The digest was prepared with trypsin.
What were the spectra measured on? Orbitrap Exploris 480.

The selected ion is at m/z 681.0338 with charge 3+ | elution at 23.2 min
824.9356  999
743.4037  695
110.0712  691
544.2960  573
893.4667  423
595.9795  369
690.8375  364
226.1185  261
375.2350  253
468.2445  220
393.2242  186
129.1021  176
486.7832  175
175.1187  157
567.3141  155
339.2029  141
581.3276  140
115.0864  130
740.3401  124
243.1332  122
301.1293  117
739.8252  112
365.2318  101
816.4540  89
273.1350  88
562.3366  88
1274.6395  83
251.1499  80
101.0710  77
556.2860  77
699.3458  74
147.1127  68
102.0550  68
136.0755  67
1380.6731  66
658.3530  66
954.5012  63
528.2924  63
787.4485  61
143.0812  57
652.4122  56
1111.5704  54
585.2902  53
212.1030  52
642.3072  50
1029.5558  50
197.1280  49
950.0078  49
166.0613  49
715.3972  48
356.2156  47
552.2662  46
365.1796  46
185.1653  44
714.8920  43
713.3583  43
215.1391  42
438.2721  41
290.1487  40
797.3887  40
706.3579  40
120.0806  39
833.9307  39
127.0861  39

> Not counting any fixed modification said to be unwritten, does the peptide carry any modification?
None.

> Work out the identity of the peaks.
110.0712	immonium H
115.0864	a2
136.0755	immonium Y
143.0812	b2
175.1187	y1
251.1499	int IH
273.1350	int HY-CO
301.1293	int HY
365.2318	a4
375.2350	y3
393.2242	b4
486.7832	y9++
528.2924	a5
544.2960	y10++
556.2860	b5
595.9795	y16+++
658.3530	y12++
714.8920	y13++
715.3972	y13++ iso1
743.4037	y14++
816.4540	y8
824.9356	y15++
833.9307	b16++
893.4667	y16++
950.0078	y17++
954.5012	b9

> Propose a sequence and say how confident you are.
AAIHYGILDDRGGLVDVTR
How sure: 99%
Other contenders: none